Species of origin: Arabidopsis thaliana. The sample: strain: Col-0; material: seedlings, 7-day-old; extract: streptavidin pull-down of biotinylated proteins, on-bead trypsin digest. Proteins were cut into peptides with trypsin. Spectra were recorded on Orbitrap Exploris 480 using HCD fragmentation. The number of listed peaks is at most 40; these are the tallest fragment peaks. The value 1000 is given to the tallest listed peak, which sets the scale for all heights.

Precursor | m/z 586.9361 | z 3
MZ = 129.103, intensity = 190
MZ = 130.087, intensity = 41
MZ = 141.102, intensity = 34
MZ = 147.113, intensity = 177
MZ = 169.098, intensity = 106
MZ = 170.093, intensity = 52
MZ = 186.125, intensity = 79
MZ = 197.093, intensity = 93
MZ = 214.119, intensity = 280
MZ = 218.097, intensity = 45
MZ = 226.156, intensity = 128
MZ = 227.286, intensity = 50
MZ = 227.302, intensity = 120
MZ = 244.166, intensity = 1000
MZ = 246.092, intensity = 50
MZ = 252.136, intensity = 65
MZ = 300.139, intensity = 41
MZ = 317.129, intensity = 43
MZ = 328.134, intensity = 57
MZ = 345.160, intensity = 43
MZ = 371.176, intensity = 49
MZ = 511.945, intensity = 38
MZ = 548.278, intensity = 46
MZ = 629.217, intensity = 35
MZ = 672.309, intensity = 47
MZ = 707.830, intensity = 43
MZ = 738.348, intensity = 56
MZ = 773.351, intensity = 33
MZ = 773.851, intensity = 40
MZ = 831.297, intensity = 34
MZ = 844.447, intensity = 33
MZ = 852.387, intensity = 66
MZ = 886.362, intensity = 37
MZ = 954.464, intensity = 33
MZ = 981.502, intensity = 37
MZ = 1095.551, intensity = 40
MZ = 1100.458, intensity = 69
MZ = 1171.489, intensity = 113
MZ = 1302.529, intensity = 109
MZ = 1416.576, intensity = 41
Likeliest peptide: VNMAC(mmts)VNHETGVVDPK
Estimated probability: 0.99
Modifications: methylthio (MMTS) blocking on C5
Formula: C72H119N21O24S3
Mass error: -1.9 ppm
Explained intensity: 69%
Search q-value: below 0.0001
Observed mass: 1757.786 Da
Residues whose order the peaks leave open: V1-N2, C5-V6, E9-D14
Ions assigned:
MZ = 129.103, intensity = 190, annotation = y1-H2O
MZ = 130.087, intensity = 41, annotation = y1-NH3
MZ = 141.102, intensity = 34, annotation = ?
MZ = 147.113, intensity = 177, annotation = y1
MZ = 169.098, intensity = 106, annotation = ?
MZ = 170.093, intensity = 52, annotation = ?
MZ = 186.125, intensity = 79, annotation = a2
MZ = 197.093, intensity = 93, annotation = b2-NH3
MZ = 214.119, intensity = 280, annotation = b2
MZ = 218.097, intensity = 45, annotation = int. NM-CO
MZ = 226.156, intensity = 128, annotation = y2-H2O
MZ = 227.286, intensity = 50, annotation = ?
MZ = 227.302, intensity = 120, annotation = ?
MZ = 244.166, intensity = 1000, annotation = y2
MZ = 246.092, intensity = 50, annotation = int. NM
MZ = 252.136, intensity = 65, annotation = ?
MZ = 300.139, intensity = 41, annotation = ?
MZ = 317.129, intensity = 43, annotation = int. NMA
MZ = 328.134, intensity = 57, annotation = b3-NH3
MZ = 345.160, intensity = 43, annotation = b3
MZ = 371.176, intensity = 49, annotation = ?
MZ = 511.945, intensity = 38, annotation = ?
MZ = 548.278, intensity = 46, annotation = y10^2+
MZ = 629.217, intensity = 35, annotation = ?
MZ = 672.309, intensity = 47, annotation = y12^2+
MZ = 707.830, intensity = 43, annotation = y13^2+
MZ = 738.348, intensity = 56, annotation = ?
MZ = 773.351, intensity = 33, annotation = y14^2+
MZ = 773.851, intensity = 40, annotation = y14^2+ isotope
MZ = 831.297, intensity = 34, annotation = ?
MZ = 844.447, intensity = 33, annotation = y8
MZ = 852.387, intensity = 66, annotation = ?
MZ = 886.362, intensity = 37, annotation = ?
MZ = 954.464, intensity = 33, annotation = ?
MZ = 981.502, intensity = 37, annotation = y9
MZ = 1095.551, intensity = 40, annotation = y10
MZ = 1100.458, intensity = 69, annotation = ?
MZ = 1171.489, intensity = 113, annotation = ?
MZ = 1302.529, intensity = 109, annotation = ?
MZ = 1416.576, intensity = 41, annotation = ?